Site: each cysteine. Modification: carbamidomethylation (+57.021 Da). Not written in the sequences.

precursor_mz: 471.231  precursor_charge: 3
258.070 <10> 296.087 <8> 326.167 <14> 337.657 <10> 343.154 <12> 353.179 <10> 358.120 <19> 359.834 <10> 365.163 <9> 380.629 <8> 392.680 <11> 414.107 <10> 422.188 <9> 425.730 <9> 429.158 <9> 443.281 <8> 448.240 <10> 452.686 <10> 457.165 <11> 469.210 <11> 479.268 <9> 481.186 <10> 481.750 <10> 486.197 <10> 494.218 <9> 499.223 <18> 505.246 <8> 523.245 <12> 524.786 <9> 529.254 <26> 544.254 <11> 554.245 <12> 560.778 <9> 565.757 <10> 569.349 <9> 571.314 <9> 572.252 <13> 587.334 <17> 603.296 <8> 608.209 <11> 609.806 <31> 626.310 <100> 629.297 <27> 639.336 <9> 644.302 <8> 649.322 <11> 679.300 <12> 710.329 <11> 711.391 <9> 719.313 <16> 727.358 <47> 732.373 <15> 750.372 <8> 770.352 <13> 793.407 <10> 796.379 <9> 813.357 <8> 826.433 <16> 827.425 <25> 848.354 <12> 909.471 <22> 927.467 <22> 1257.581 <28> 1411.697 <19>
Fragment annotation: 529.254 is y4, 626.310 is y5 +P, 727.358 is y6 +T, 826.433 is y7 +V, 927.467 is y8 +T, 544.254 is y9++ +C, 710.329 is y6-NH3, 909.471 is y8-H2O, 572.252 is PNCTV internal
Suggested sequence: IPNCTVTPHMNK
Match confidence: firm, 99%
Mods: only the fixed ones
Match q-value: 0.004

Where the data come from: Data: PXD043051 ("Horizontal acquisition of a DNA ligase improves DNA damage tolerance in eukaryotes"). Sample origin: Adineta vaga. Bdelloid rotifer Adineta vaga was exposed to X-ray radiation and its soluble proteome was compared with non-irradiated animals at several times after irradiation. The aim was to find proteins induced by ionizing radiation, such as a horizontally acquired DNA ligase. Sample conditions: material: whole animal soluble protein extract. The enzyme used for digestion was trypsin. The measurements were made on timsTOF Pro.